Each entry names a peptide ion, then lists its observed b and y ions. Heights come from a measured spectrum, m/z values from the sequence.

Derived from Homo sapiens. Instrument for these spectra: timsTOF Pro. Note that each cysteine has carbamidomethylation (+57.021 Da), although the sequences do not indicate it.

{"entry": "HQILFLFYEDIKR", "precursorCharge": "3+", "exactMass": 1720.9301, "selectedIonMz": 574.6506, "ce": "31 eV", "ms2": [[1083.583, 0.13, "y8"], [823.431, 0.53, "y6"], [752.445, 0.32, "b6"], [660.367, 0.29, "y5"], [639.361, 0.52, "b5"], [531.325, 0.61, "y4"], [266.125, 1.00, "b2"]]}

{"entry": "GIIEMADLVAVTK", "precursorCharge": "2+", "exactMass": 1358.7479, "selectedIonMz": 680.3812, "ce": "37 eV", "ms2": [[1189.650, 0.20, "y11"], [1076.566, 0.48, "y10"], [947.523, 0.40, "y9"], [843.428, 0.38, "b8"], [816.483, 1.00, "y8"], [745.445, 0.25, "y7"], [730.344, 0.19, "b7"], [630.419, 0.38, "y6"], [517.334, 0.04, "y5"], [418.266, 0.55, "y4"], [413.239, 0.24, "b4"]]}

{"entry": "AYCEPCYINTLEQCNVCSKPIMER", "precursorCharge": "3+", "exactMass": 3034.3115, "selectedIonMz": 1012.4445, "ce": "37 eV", "ms2": [[1650.740, 0.16, "y13"], [1401.113, 1.00, "y22++"], [1321.098, 0.57, "y21++"], [1256.576, 0.42, "y20++"], [1128.035, 0.74, "y18++"], [1057.412, 0.40, "b8"], [1046.503, 0.65, "y17++"], [1020.497, 0.38, "y8"], [989.961, 0.27, "y16++"], [944.328, 0.31, "b7"], [825.873, 0.61, "y13++"], [781.264, 0.26, "b6"], [761.352, 0.67, "y12++"], [645.339, 0.86, "y5"], [621.234, 0.41, "b5"], [524.181, 0.49, "b4"], [395.138, 0.98, "b3"]]}

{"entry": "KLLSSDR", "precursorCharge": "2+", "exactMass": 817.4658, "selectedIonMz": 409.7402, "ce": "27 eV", "ms2": [[690.378, 1.00, "y6"], [577.294, 0.85, "y5"], [464.210, 0.46, "y4"], [377.178, 0.47, "y3"], [355.270, 0.39, "b3"]]}

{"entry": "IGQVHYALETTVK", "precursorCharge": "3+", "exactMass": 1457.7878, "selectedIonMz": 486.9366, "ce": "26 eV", "ms2": [[1061.563, 0.14, "y9"], [924.504, 0.55, "y8"], [769.399, 0.51, "b7"], [761.440, 0.51, "y7"], [690.403, 0.29, "y6"], [673.359, 1.00, "y12++"], [644.848, 0.53, "y11++"], [607.314, 0.39, "b11++"], [577.319, 0.43, "y5"], [556.790, 0.95, "b10++"], [531.285, 0.64, "y9++"], [448.277, 0.32, "y4"]]}

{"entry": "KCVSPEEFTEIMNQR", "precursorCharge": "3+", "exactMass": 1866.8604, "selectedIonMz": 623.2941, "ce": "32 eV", "ms2": [[1078.487, 0.31, "b9"], [1038.504, 0.45, "y8"], [977.440, 0.43, "b8"], [891.435, 0.36, "y7"], [830.371, 0.48, "b7"], [790.388, 0.36, "y6"], [790.375, 0.13, "y13++"], [701.329, 0.39, "b6"], [661.345, 1.00, "y5"], [548.261, 0.93, "y4"], [489.223, 0.39, "b8++"], [475.233, 0.60, "b4"], [417.220, 0.47, "y3"], [395.697, 0.64, "y6++"], [388.201, 0.58, "b3"], [289.133, 0.50, "b2"]]}

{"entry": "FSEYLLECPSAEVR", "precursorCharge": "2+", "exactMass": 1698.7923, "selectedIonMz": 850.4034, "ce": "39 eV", "ms2": [[1173.593, 0.69, "y10"], [1060.509, 0.60, "y9"], [1042.455, 0.18, "b8"], [947.425, 0.64, "y8"], [882.424, 0.86, "b7"], [818.383, 0.69, "y7"], [753.382, 0.36, "b6"], [658.352, 0.50, "y6"], [640.298, 1.00, "b5"], [561.299, 0.64, "y5"], [474.267, 0.37, "y4"], [403.230, 0.64, "y3"]]}